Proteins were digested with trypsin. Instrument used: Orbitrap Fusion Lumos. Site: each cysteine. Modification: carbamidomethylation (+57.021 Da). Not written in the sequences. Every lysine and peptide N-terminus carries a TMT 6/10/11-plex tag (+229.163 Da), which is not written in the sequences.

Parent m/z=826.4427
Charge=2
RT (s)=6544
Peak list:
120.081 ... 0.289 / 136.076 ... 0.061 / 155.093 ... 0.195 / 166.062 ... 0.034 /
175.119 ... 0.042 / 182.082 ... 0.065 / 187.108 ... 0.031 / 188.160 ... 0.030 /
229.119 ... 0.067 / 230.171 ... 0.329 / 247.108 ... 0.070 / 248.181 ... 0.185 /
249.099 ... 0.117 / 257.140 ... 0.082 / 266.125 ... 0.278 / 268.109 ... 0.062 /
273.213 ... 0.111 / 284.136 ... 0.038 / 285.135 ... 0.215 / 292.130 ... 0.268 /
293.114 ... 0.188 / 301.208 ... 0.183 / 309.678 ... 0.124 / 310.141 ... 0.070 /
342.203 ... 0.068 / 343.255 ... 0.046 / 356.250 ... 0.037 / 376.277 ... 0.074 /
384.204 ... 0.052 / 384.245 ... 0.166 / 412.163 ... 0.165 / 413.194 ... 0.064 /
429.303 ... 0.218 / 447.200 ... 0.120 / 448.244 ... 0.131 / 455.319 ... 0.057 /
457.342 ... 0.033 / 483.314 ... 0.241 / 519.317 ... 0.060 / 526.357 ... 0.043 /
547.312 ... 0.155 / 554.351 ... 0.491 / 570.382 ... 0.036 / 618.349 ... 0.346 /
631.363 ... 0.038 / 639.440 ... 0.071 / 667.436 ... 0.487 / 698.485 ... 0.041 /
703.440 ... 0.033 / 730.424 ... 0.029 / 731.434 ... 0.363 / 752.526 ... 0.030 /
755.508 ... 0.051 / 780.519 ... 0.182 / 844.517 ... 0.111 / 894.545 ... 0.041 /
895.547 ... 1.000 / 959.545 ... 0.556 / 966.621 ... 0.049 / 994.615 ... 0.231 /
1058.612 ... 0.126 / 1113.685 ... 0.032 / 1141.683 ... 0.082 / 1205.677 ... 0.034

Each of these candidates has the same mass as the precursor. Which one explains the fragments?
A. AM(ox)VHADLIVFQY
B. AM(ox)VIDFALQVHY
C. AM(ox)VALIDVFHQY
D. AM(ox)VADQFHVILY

C, peptide AM(ox)VALIDVFHQY.

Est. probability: 0.99
Peaks accounted for: 120.08 -> F immonium, 136.08 -> Y immonium, 182.08 -> y1+, 230.17 -> whole tag, 273.21 -> a1+, 292.13 -> y2-H2O+, 293.11 -> y2-NH3+, 301.21 -> b1+, 310.14 -> y2+, 342.20 -> internal LID, 384.20 -> internal VFH, 384.25 -> b2-CH4SO+, 413.19 -> internal FHQ, 447.20 -> y3+, 448.24 -> b2+, 483.31 -> b3-CH4SO+, 519.32 -> a3+, 547.31 -> b3+, 554.35 -> b4-CH4SO+, 618.35 -> b4+, 667.44 -> b5-CH4SO+, 703.44 -> a5+, 731.43 -> b5+, 780.52 -> b6-CH4SO+, 844.52 -> b6+, 895.55 -> b7-CH4SO+, 959.55 -> b7+, 994.62 -> b8-CH4SO+, 1058.61 -> b8+, 1141.68 -> b9-CH4SO+, 1205.68 -> b9+